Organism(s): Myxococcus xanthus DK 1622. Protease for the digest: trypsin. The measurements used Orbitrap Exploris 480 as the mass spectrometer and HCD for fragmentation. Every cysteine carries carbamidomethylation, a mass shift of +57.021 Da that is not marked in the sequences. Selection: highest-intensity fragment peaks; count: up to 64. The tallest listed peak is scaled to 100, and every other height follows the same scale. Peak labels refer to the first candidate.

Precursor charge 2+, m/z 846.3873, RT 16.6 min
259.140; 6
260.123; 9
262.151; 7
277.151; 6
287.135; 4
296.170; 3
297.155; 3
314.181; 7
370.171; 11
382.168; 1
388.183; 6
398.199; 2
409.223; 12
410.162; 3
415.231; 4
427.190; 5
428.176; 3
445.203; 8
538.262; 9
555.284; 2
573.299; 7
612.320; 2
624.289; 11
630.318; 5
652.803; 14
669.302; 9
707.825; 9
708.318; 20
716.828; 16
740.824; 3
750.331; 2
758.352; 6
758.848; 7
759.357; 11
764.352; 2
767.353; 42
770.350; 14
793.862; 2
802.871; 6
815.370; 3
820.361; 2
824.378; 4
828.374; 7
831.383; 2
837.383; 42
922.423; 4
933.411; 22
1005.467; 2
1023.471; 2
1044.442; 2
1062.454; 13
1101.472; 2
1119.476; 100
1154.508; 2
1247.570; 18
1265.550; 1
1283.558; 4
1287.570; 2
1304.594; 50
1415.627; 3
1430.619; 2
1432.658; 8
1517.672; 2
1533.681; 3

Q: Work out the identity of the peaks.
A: 262.15 -> y2, 409.22 -> y3, 538.26 -> y4, 669.30 -> y5, 770.35 -> y6, 933.41 -> y7, 1062.45 -> y8, 1119.48 -> y9, 1247.57 -> y10, 624.29 -> y10^2, 1304.59 -> y11, 652.80 -> y11^2, 1432.66 -> y12, 716.83 -> y12^2, 767.35 -> y13^2, 802.87 -> y14^2, 260.12 -> b3, 388.18 -> b4, 445.20 -> b5, 573.30 -> b6, 630.32 -> b7, 759.36 -> b8, 922.42 -> b9, 1023.47 -> b10, 1154.51 -> b11, 1283.56 -> b12, 1430.62 -> b13, 1044.44 -> y8-18, 1101.47 -> y9-18, 1287.57 -> y11-17, 1415.63 -> y12-17, 707.83 -> y12-18^2, 708.32 -> y12-17^2, 758.35 -> y13-18^2, 758.85 -> y13-17^2, 793.86 -> y14-18^2, 370.17 -> b4-18, 427.19 -> b5-18, 428.18 -> b5-17, 555.28 -> b6-18, 1005.47 -> b10-18, 1265.55 -> b12-18, 750.33 -> b14-18^2, 837.38 -> prec-18^2, 287.14 -> int TQG, 314.18 -> int QGK, 415.23 -> int TQGK

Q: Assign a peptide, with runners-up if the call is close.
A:
#1 SATQGKGEYTMEFSR 0.99

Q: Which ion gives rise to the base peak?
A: The peak at m/z 1119.476 belongs to y9, i.e. the last 9 residues (GEYTMEFSR), charge 1+.